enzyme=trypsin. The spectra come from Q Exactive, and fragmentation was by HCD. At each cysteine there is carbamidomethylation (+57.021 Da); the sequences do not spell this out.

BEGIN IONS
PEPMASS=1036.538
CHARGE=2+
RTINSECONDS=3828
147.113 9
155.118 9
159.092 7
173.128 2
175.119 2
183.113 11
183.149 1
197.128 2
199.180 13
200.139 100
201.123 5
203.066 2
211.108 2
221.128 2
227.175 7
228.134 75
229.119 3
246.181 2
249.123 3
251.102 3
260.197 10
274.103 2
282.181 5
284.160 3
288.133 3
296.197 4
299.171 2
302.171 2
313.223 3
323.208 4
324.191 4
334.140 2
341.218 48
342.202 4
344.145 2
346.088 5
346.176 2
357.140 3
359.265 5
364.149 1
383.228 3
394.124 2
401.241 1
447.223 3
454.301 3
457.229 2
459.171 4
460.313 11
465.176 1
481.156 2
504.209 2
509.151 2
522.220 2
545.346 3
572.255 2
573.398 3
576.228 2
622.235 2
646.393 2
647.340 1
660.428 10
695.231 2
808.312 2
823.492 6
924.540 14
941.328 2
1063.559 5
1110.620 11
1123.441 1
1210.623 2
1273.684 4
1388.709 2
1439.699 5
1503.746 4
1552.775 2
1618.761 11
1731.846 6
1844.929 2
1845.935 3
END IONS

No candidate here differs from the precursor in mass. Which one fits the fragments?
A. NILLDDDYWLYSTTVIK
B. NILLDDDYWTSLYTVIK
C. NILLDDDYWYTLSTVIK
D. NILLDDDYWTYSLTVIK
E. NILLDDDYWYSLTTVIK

Result: D, NILLDDDYWTYSLTVIK.

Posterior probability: 99%
Fragment ions: y1 = 147.113, imm. W = 159.092, SL-CO internal = 173.128, SL-H2O internal = 183.113, IL-CO internal = 199.180, a2 = 200.139, SL internal = 201.123, b2-NH3 = 211.108, IL internal = 227.175, b2 = 228.134, LD internal = 229.119, YS internal = 251.102, y2 = 260.197, SLT-H2O internal = 284.160, WT internal = 288.133, SLT internal = 302.171, a3 = 313.223, b3-H2O = 323.208, b3-NH3 = 324.191, b3 = 341.218, LLD internal = 342.202, LDD internal = 344.145, DDD internal = 346.088, y3 = 359.265, DDY internal = 394.124, SLTV internal = 401.241, b4 = 454.301, LLDD internal = 457.229, LDDD internal = 459.171, y4 = 460.313, DYW internal = 465.176, DDDY internal = 509.151, y5 = 573.398, y6 = 660.428, y7 = 823.492, y8 = 924.540, y9 = 1110.620, y10 = 1273.684, y11 = 1388.709, y12 = 1503.746, y13 = 1618.761, y14 = 1731.846, y15 = 1844.929, y15 isotope = 1845.935